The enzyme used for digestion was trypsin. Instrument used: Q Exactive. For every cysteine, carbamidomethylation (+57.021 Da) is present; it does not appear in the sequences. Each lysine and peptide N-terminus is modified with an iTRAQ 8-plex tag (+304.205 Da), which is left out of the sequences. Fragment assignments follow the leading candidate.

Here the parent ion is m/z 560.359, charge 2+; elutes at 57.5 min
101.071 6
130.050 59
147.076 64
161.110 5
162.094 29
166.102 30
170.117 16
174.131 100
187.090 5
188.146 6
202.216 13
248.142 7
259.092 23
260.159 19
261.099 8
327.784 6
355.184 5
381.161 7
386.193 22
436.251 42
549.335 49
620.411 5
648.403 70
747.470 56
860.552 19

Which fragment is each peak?
101.071 is imm(Q) | 130.050 is y1-NH3 | 147.076 is y1 | 260.159 is y2 | 436.251 is b1 | 549.335 is b2 | 620.411 is a3 | 648.403 is b3 | 747.470 is b4 | 860.552 is b5

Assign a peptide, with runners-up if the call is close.
MLVVLLQ (0.99)